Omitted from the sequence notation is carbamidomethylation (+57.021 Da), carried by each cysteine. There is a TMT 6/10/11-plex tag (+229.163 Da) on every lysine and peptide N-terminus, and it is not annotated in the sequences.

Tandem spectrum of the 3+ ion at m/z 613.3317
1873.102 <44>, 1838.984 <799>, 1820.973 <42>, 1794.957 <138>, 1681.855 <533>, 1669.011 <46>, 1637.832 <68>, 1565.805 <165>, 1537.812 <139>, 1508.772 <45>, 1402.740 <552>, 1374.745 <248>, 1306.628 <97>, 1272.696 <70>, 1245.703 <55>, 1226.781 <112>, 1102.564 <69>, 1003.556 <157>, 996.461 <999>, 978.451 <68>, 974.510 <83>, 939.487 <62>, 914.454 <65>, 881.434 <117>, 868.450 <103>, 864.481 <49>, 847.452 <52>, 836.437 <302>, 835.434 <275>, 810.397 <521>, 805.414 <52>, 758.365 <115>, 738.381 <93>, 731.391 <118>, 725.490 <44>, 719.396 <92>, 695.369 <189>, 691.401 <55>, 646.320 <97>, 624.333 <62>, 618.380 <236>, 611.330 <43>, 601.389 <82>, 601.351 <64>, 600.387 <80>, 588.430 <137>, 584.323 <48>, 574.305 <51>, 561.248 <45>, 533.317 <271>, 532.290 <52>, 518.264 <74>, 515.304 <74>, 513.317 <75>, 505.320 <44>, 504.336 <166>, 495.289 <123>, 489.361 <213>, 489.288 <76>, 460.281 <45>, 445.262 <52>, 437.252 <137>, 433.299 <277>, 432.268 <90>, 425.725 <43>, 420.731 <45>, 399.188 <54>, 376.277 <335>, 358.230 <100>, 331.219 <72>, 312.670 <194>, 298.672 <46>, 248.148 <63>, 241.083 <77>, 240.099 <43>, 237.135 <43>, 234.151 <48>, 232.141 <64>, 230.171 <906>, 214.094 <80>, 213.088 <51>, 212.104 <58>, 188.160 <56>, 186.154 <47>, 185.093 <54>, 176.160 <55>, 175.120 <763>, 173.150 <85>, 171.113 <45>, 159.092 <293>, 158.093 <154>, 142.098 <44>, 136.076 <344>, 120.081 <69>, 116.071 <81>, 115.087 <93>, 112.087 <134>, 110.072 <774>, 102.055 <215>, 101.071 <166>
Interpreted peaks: 175.12 y1 +R; 437.25 y3 +YV; 738.38 y6 +TAE; 835.43 y7 +P; 331.22 b1 +T; 432.27 b2 +T; 533.32 b3 +T; 719.40 b4 +W; 847.45 b5 +Q; 1003.56 b6 +R; 1272.70 b9 +PTA; 158.09 y1-NH3; 974.51 y8-NH3; 1102.56 y9-NH3; 515.30 b3-H2O; 505.32 a3; 691.40 a4; 399.19 int(PTAE); 101.07 imm Q; 102.06 imm E; 112.09 imm R-NH3; 136.08 imm Y; 159.09 imm W; 230.17 whole tag
Best candidate: TTTWQRPTAEYVR (0.99)
PTMs: only the fixed ones
Monoisotopic mass: 1836.9685 Da
Share of listed intensity explained: 30%
Species: Homo sapiens
Neutral mass: 1836.973 Da
Stretches of unproven order: T8-A9, Y11-V12

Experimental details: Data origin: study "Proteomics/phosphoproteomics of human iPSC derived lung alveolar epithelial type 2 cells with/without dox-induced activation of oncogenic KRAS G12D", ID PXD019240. The biological source of the sample is Homo sapiens. Recorded for this sample: strain: iPSC line with NKX2-1 GFP and SFTPC tdTomato reporters; material: iPSC-derived alveolar epithelial type 2 cells; genotype: doxycycline-inducible KRAS G12D in AAVS1; extract: whole proteome; tmt mix: doxycycline vs vehicle. enzyme=trypsin. Source instrument: Q Exactive HF-X. Fragments with a clear isotope pattern were recalculated as singly charged ions.